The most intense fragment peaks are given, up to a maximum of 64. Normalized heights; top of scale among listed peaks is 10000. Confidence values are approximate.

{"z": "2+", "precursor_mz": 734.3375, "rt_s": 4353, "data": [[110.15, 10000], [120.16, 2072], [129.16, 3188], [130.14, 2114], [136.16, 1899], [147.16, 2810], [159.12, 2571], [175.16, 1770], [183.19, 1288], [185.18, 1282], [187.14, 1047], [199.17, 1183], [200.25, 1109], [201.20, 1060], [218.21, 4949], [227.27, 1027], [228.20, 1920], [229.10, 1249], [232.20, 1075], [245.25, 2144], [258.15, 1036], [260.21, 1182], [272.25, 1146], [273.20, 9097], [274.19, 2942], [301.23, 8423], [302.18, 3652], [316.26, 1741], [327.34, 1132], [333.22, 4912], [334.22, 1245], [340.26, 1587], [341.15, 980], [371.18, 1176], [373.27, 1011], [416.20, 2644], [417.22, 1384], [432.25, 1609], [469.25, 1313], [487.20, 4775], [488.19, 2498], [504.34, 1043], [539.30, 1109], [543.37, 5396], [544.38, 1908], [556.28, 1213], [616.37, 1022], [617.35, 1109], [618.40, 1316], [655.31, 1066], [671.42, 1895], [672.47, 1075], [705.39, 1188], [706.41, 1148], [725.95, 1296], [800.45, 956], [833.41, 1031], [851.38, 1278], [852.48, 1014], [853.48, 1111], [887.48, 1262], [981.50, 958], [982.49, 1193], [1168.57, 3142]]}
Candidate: HYWEFSWVDAK (0.99)
Modifications: none; Molecular formula: C72H90N16O18; Monoisotopic mass: 1466.6619 Da; Precursor error: -1.0 ppm; Backbone bonds with an ion: 9 of 10; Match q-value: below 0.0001; Protein: Uncharacterized protein (SPN3US_0127, G5DEM0); Position in protein: 147-157; Species: Salmonella phage; Measured neutral mass: 1466.660 Da; Order not shown by the fragments: H1-Y2
Annotation:
- 120.16: immonium F
- 129.16: y1-H2O
- 136.16: immonium Y
- 147.16: y1
- 159.12: immonium W
- 218.21: y2
- 273.20: a2
- 301.23: b2
- 333.22: y3
- 432.25: y4
- 469.25: b3-H2O
- 487.20: b3
- 616.37: b4
- 618.40: y5
- 705.39: y6
- 852.48: y7
- 981.50: y8

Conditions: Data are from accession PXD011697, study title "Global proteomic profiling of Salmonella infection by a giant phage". Taxon: Salmonella phage SPN3US. Experimental condition: material: cells; medium: M9CA medium with glucose. Protease for the digest: trypsin. Measurements were performed with Orbitrap Fusion Lumos as the instrument. Fragment masses are of low resolution, good to about 0.5 m/z.